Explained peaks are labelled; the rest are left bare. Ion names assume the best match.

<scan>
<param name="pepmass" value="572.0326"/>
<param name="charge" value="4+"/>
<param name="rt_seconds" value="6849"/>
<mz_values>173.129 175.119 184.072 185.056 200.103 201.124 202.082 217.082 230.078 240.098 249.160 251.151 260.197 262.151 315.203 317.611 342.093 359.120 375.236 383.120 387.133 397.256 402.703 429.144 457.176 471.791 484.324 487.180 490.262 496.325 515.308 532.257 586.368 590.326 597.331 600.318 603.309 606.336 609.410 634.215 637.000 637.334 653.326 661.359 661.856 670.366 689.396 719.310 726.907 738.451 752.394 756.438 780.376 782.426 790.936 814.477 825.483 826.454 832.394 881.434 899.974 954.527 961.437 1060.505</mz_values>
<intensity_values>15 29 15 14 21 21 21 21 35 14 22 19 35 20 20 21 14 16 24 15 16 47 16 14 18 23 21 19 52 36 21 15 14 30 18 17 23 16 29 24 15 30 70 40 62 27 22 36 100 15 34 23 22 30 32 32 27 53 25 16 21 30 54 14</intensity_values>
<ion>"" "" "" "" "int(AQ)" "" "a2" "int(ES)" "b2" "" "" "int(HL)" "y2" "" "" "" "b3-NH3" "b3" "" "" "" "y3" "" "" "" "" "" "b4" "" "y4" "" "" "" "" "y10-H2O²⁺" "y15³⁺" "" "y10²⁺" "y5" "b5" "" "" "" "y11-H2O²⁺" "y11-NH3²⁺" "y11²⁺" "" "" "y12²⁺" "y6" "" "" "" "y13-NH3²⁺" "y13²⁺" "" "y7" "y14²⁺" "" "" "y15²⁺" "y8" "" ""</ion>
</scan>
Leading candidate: NDEQM[Oxidation]AQLQEKESEIVHLK [secure, 99%]
Mods: oxidation on M5; Elemental formula: C95H157N27O36S; Calculated monoisotopic mass: 2284.1005 Da; Error: +0.3 ppm; Matched intensity: 48%; Protein match: Protein lava lamp (lva, Q8MSS1); Protein positions: 2292-2310; Measured neutral mass: 2284.101 Da; Order not shown by the fragments: N1-D2, E10-K11, L18-K19

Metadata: Origin (species): Drosophila melanogaster. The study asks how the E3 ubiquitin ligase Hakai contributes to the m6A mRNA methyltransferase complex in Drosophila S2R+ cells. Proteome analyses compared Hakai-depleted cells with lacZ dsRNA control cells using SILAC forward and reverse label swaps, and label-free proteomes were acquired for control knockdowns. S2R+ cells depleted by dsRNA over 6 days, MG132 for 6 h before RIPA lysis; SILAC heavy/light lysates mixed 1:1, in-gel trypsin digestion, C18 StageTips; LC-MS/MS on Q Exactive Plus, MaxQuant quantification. Experimental condition: strain: S2R+; material: cells; genotype: control knockdown (lacZ dsRNA). Digestion of the proteins employed trypsin. Recorded with HCD fragmentation (instrument: Q Exactive Plus).